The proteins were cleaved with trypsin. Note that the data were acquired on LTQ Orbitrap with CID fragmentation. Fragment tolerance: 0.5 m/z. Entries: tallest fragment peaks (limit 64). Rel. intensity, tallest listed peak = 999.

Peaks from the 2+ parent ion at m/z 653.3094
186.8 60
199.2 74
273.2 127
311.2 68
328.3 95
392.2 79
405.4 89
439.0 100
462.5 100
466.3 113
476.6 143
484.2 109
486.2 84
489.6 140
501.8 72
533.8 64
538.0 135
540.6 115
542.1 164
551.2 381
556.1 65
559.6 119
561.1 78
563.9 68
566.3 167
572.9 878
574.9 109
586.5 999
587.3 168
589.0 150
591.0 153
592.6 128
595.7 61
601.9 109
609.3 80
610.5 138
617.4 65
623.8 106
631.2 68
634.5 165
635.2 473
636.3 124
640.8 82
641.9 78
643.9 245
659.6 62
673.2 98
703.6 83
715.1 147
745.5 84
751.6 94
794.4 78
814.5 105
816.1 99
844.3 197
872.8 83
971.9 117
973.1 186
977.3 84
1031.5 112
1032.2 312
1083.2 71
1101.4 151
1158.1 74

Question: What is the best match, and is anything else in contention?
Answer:
1) SWAAWLEKEAD - probable

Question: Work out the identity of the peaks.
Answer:
591.0  y5
1032.2  y9
601.9  b5
715.1  b6
844.3  b7
1101.4  b9
551.2  b9^2
586.5  b10^2
186.8  y2-18
1083.2  b9-18

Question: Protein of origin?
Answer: dITP/XTP pyrophosphatase (C8U37_109122, A0A2T5IKL8), residues 197 to 207.

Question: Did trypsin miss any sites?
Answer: Missed after K8; count 1.

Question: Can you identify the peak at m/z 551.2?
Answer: You are looking at b9^2 at m/z 551.2, which corresponds to the first 9 residues (SWAAWLEKE), charge 2+.